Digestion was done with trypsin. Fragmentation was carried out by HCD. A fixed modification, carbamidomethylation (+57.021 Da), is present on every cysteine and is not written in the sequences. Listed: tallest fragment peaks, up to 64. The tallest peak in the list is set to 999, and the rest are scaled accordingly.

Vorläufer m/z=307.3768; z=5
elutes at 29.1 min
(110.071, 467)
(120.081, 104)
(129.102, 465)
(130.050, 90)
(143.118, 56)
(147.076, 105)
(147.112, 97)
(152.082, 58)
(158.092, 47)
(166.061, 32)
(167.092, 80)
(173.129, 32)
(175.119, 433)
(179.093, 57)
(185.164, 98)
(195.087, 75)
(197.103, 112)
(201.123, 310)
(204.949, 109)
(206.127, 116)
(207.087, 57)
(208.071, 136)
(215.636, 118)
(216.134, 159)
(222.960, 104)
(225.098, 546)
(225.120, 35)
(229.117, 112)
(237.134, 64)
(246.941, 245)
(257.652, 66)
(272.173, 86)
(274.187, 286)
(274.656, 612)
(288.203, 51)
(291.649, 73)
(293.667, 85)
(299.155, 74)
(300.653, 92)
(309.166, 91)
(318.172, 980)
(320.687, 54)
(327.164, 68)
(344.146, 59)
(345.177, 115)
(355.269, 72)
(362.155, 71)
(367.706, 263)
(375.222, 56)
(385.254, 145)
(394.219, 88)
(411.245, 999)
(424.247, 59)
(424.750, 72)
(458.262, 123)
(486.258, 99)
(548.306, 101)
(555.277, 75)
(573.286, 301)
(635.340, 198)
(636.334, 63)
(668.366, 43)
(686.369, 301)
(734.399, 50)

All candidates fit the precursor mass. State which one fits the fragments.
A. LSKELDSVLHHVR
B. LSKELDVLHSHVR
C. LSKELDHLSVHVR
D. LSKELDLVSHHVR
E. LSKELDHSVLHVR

LSKELDLVSHHVR, option D.

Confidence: secure
Matched peaks: 411.245 is y3; 318.172 is y5^2+; 274.656 is y4^2+; 225.098 is internal-SH; 110.071 is immonium H; 175.119 is y1; 201.123 is b2; 686.369 is b6; 274.187 is y2; 367.706 is y6^2+; 635.340 is y5; 216.134 is internal-SK; 458.262 is b4; 206.127 is y3^2+; 345.177 is internal-SKE; 229.117 is internal-LD; 197.103 is internal-SH-CO; 548.306 is y4; 486.258 is internal-KELD; 309.166 is y5-H2O^2+; 394.219 is y3-NH3; 362.155 is internal-SHH; 327.164 is internal-SKE-H2O; 237.134 is internal-HV; 344.146 is internal-SHH-H2O; 424.247 is y7^2+; 207.087 is internal-SH-H2O; 734.399 is y6; 158.092 is y1-NH3; 668.366 is b6-H2O; 173.129 is a2